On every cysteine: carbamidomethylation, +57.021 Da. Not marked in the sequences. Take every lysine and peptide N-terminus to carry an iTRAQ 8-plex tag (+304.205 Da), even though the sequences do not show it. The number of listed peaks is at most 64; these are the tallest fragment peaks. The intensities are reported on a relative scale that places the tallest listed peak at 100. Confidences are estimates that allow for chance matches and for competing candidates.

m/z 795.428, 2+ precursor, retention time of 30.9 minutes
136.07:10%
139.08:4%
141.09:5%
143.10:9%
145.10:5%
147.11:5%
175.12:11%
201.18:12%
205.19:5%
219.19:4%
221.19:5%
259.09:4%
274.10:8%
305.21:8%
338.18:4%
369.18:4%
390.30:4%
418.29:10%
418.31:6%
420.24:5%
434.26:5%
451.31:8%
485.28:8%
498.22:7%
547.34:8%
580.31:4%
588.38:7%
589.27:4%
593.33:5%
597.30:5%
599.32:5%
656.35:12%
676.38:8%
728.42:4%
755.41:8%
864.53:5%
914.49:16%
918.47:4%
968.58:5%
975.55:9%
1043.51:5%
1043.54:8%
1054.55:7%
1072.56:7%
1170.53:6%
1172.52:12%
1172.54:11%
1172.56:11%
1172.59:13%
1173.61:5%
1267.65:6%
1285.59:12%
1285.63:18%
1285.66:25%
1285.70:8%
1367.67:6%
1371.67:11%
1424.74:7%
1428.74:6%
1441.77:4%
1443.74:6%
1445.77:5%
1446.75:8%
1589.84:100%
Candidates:
1. IEEGTYGVVYR [confident, 99%]
PTMs: only the fixed ones | Formula: C65[13C]7H112N17[15N]O22 | Matched intensity: 34% | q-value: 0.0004 | Organism: Felis catus
Peak labels: 175.12 (y1); 338.18 (y2); 593.33 (y5); 914.49 (y8); 1043.51 (y9); 1172.56 (y10); 547.34 (b2); 676.38 (b3); 1054.55 (b7); 390.30 (a1); 1589.84 (precursor); 136.07 (imm Y); 305.21 (intact tag)

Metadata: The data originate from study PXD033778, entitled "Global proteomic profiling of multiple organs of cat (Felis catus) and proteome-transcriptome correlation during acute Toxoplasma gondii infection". The sample derives from Felis catus. Conditions of this sample: time: 7 days post-infection. Digested with trypsin. Recorded on TripleTOF 5600.